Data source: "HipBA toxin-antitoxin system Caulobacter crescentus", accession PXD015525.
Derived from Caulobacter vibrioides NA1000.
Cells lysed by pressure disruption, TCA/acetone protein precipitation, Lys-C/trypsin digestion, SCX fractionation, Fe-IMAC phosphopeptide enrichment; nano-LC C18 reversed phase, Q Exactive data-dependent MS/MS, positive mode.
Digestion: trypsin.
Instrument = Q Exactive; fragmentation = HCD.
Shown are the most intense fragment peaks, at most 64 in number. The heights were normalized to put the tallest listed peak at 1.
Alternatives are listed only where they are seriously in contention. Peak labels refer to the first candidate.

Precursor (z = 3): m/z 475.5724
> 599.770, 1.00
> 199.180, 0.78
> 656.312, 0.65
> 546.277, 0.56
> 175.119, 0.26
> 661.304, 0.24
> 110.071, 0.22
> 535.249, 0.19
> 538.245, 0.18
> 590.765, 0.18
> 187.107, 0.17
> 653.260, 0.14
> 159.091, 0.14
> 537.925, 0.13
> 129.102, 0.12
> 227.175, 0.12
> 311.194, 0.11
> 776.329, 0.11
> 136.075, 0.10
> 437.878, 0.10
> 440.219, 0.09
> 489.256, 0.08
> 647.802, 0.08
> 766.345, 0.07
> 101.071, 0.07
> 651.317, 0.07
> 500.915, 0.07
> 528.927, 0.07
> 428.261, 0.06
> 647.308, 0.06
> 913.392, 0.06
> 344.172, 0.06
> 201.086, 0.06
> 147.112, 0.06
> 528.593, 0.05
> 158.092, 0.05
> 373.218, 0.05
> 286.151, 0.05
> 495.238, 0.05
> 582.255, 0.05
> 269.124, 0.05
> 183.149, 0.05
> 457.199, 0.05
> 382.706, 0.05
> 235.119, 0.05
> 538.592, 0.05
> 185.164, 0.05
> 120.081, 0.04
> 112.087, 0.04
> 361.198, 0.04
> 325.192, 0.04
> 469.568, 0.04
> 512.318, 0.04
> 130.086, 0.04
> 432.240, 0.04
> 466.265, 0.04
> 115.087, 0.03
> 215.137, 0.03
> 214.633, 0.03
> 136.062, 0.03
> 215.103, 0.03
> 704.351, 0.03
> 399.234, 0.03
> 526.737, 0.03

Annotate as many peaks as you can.
- imm H, 110.071
- imm R-NH3, 112.087
- y1-NH3, 158.092
- imm W, 159.091
- y1, 175.119
- a2, 199.180
- b2, 227.175
- internal ER, 286.151
- b5^2, 325.192
- y2-NH3, 344.172
- y2, 361.198
- b6^2, 382.706
- internal IER, 399.234
- y11^3, 437.878
- b7^2, 440.219
- y8^2, 457.199
- parent-H2O^3, 469.568
- y4, 489.256
- b4, 512.318
- y9-NH3^2, 526.737
- y9^2, 535.249
- y5, 546.277
- y10-H2O^2, 590.765
- y10^2, 599.770
- y11-H2O^2, 647.308
- y11-NH3^2, 647.802
- y11^2, 656.312
- y6, 661.304
- y7, 776.329
- y8, 913.392

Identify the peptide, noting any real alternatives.
LIERHDDGGAWR (confident)